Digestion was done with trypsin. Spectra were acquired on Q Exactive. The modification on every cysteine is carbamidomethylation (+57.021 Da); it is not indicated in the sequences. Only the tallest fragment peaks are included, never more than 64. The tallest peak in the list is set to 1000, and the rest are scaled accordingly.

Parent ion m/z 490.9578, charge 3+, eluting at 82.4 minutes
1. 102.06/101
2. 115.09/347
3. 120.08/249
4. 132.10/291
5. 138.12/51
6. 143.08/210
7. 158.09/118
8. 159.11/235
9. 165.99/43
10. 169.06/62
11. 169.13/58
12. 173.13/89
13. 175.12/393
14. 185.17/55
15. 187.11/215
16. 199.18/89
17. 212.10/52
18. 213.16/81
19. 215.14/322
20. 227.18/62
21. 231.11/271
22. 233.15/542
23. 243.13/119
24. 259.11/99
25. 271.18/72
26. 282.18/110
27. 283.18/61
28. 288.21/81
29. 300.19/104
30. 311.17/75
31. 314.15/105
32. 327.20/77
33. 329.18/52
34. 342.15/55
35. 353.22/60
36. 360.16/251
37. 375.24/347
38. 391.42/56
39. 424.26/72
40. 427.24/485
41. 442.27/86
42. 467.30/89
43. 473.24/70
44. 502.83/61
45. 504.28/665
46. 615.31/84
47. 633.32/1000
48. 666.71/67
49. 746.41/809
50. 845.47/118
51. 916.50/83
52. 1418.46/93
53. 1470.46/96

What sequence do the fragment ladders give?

Given a precursor m/z of 490.9578 and a charge of 3+, the neutral mass equals 1469.852 Da.

y ladder, read from the C-terminal end, beginning with water plus a proton (19.018):
y1 175.12: +156.10 = R
y2 288.21: +113.09 = L/I
y3 375.24: +87.03 = S
y4 504.28: +129.04 = E
y5 633.32: +129.04 = E
y6 746.41: +113.09 = L/I
y7 845.47: +99.06 = V
y8 916.50: +71.03 = A
Remainder from the last y ion to MH+: 554.36 = a stretch that the mass alone does not identify

Here is the b series, read from the N-terminus and starting from a proton (1.007):
b2 143.08: +142.07 = perhaps A + A
b4 329.18: +186.10 = maybe S + V; order not shown
b5 442.27: +113.09 = L/I

Given the precursor mass, the b ion at 442.27 and the y ion at 916.50 break bonds that are 113.10 apart: L/I

Together the steps give [142.07][186.10]LLAVLEESLR, with each open stretch written as its mass. Mass does not tell L from I, so L stands for either.

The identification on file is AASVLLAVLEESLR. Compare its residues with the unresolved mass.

142.07 Da is AA, whose residues add up to 142.074.
186.10 Da is SV, whose residues add up to 186.100.
Peptide mass: 1469.845 Da (calculated).

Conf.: 99%
Peak annotations: 102.06 -> imm(E), 115.09 -> a_2, 143.08 -> b_2, 158.09 -> y_1-NH3, 159.11 -> SV-CO internal, 175.12 -> y_1, 185.17 -> VL-CO internal, 187.11 -> SV internal, 199.18 -> LL-CO internal, 212.10 -> b_3-H2O, 213.16 -> VL internal, 215.14 -> LE-CO internal, 227.18 -> LL internal, 243.13 -> LE internal, 271.18 -> y_2-NH3, 282.18 -> SVL-H2O internal, 288.21 -> y_2, 300.19 -> SVL internal, 311.17 -> b_4-H2O, 329.18 -> b_4, 375.24 -> y_3, 424.26 -> b_5-H2O, 442.27 -> b_5, 504.28 -> y_4, 615.31 -> y_5-H2O, 633.32 -> y_5, 746.41 -> y_6, 845.47 -> y_7, 916.50 -> y_8